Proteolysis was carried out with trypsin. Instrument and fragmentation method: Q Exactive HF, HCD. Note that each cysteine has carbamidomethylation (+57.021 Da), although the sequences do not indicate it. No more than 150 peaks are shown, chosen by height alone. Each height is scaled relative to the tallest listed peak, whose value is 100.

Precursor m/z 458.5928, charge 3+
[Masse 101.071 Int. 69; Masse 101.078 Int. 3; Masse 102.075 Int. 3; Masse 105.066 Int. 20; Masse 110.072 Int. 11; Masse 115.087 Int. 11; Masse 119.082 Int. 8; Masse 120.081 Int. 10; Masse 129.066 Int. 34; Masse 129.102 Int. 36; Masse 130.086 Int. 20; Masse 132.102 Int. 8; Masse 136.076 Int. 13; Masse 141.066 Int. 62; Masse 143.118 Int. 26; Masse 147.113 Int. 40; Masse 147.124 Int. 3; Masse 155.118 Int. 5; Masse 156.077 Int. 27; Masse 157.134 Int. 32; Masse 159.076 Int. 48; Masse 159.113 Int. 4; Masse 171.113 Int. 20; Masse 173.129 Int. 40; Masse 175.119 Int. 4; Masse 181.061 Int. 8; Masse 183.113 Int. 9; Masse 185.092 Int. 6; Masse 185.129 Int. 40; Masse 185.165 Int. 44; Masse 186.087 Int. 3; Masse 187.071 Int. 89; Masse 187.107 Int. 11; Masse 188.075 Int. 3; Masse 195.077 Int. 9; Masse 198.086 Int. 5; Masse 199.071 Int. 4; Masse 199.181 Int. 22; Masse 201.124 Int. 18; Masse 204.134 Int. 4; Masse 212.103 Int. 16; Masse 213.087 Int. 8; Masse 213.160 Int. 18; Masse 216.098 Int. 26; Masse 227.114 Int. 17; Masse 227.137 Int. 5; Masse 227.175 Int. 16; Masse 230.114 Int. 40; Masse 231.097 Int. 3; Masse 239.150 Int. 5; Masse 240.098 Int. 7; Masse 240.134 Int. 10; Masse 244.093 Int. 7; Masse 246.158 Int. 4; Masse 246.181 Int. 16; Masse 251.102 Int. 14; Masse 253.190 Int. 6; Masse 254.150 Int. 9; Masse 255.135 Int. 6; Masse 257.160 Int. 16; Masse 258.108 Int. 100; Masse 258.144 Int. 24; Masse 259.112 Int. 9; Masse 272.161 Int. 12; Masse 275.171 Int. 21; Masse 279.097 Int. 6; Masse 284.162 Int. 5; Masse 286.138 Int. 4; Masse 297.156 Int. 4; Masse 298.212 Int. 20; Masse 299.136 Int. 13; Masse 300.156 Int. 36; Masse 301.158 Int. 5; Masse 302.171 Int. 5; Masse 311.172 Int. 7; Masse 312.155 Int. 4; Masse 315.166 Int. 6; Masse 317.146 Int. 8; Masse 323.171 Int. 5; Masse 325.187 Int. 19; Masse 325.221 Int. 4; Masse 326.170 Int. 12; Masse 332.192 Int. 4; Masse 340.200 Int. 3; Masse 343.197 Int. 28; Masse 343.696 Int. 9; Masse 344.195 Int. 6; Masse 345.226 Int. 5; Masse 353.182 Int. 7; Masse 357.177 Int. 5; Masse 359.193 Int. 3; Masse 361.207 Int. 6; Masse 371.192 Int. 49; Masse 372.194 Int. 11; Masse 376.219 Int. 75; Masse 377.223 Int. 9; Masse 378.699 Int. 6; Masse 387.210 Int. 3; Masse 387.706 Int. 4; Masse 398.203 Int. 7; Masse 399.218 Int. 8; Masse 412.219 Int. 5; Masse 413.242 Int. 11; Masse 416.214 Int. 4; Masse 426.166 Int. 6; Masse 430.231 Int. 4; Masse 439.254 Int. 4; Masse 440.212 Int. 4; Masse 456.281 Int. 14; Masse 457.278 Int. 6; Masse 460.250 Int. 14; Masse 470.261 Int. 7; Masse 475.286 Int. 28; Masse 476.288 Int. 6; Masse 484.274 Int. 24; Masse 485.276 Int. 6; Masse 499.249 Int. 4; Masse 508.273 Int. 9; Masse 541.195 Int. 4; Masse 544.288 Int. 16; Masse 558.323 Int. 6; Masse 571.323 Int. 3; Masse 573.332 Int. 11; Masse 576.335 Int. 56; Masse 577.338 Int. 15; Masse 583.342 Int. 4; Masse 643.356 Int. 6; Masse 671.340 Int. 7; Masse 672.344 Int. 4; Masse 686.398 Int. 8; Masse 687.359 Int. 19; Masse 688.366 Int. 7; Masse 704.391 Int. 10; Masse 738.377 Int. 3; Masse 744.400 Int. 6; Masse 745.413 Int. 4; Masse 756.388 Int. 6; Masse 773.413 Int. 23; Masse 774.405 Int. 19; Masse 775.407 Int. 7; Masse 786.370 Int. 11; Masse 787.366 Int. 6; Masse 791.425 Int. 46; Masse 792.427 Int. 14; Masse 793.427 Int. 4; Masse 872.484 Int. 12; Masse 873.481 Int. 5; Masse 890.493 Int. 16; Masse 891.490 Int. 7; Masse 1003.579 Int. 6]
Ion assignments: [(147.11, "y1 +K"), (275.17, "y2 +Q"), (376.22, "y3 +T"), (475.29, "y4 +V"), (576.34, "y5 +T"), (704.39, "y6 +Q"), (791.43, "y7 +S"), (890.49, "y8 +V"), (1003.58, "y9 +L"), (187.07, "b2 +AD"), (258.11, "b3 +A"), (371.19, "b4 +L"), (484.27, "b5 +L"), (583.34, "b6 +V"), (129.10, "y1-H2O"), (130.09, "y1-NH3"), (257.16, "y2-H2O"), (258.14, "y2-NH3"), (359.19, "y3-NH3"), (457.28, "y4-H2O"), (558.32, "y5-H2O"), (773.41, "y7-H2O"), (774.41, "y7-NH3"), (387.21, "y7-H2O^2+"), (387.71, "y7-NH3^2+"), (872.48, "y8-H2O"), (643.36, "y12-NH3^2+"), (240.10, "b3-H2O"), (353.18, "b4-H2O"), (159.08, "a2"), (230.11, "a3"), (343.20, "a4"), (456.28, "a5"), (157.13, "AL-CO internal"), (159.11, "VS-CO internal"), (173.13, "TV-CO internal"), (183.11, "TV-H2O internal"), (185.13, "AL internal"), (185.17, "LV-CO internal"), (187.11, "VS internal"), (198.09, "SQ-H2O internal"), (199.18, "LL-CO internal"), (201.12, "TV internal"), (213.16, "LV internal"), (216.10, "SQ internal"), (227.18, "LL internal"), (284.16, "TVT-H2O internal"), (297.16, "VSQ-H2O internal"), (298.21, "ALL internal"), (299.14, "SQT-H2O internal"), (300.16, "DAL internal"), (302.17, "TVT internal"), (315.17, "VSQ internal"), (317.15, "SQT internal"), (413.24, "DALL internal"), (416.21, "VSQT internal"), (430.23, "QTVT internal"), (101.07, "Imm-Q"), (102.08, "Imm-Q isotope"), (188.08, "b2 isotope"), (259.11, "b3 isotope"), (301.16, "DAL internal isotope"), (372.19, "b4 isotope"), (377.22, "y3 isotope"), (476.29, "y4 isotope"), (485.28, "b5 isotope"), (577.34, "y5 isotope"), (775.41, "y7-NH3 isotope"), (792.43, "y7 isotope"), (793.43, "y7 2nd isotope"), (873.48, "y8-H2O isotope"), (891.49, "y8 isotope")]
Best hit: ADALLVSQTVTQK - 99%
Mods: none; Chemical formula: C59H104N16O21; Error: +0.3 ppm; Matched intensity: 67%